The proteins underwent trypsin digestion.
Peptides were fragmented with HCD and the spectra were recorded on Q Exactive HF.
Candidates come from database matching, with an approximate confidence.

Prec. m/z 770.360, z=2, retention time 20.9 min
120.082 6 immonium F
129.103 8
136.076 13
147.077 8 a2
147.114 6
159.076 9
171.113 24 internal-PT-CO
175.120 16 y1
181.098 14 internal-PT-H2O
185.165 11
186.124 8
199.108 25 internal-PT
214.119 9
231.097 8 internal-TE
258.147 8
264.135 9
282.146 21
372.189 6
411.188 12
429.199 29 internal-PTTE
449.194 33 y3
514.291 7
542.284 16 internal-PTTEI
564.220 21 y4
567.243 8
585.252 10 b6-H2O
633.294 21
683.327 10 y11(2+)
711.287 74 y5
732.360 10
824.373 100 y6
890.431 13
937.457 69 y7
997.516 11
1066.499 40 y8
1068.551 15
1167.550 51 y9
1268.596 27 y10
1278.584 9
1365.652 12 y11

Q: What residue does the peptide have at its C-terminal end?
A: R, that is, arginine.

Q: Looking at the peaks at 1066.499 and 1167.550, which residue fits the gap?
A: The step is 101.051; threonine (T) has residue mass 101.048 and matches it.

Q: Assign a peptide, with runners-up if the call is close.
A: SSPTTEIIFDNC(cam)R
ID confidence: 0.99
Lower-ranked matches: none
Likely interfering peptide: TGVNVAYETSVALSK, 2+, precursor 769.91. Ions: 147.114 = y1; 159.076 = b2; 258.147 = b3; 372.189 = b4; 997.516 = y9; 1068.551 = y10